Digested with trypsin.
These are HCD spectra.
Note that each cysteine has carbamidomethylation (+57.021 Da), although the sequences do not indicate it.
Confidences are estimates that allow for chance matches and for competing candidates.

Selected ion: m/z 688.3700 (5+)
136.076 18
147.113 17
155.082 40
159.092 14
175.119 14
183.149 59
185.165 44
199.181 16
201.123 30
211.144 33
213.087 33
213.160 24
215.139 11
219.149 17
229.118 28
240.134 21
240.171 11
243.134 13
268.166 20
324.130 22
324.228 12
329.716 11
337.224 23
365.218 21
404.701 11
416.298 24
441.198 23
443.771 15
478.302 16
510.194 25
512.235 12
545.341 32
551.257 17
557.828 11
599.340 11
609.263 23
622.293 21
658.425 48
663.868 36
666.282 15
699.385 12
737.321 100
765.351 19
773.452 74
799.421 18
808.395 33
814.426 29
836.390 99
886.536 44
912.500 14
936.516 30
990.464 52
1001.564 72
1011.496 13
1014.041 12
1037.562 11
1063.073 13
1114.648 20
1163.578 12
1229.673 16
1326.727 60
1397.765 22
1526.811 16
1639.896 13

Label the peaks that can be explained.
147.113	y1
155.082	internal PG
183.149	internal PI-CO
185.165	internal IV-CO
201.123	internal VE-CO
211.144	internal PI
213.087	internal PD
213.160	internal IV
215.139	internal LE-CO
229.118	internal VE
243.134	internal LE
268.166	internal GPI
324.130	internal GEH
324.228	internal PII
329.716	y5(2+)
365.218	internal PGPI
416.298	y3
441.198	internal PDID
443.771	y7(2+)
478.302	internal PGPII
545.341	y4
551.257	b6
557.828	y9(2+)
622.293	b7
658.425	y5
663.868	y11(2+)
699.385	y12(2+)
737.321	b8
773.452	y6
808.395	a9
836.390	b9
886.536	y7
990.464	b11
1001.564	y8
1063.073	y18(2+)
1114.648	y9
1229.673	y10
1326.727	y11
1397.765	y12
1526.811	y13
1639.896	y14

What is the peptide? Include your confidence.
AGVGEHADVPGPIIVEEKLEAPDIDLDLELRK - 99%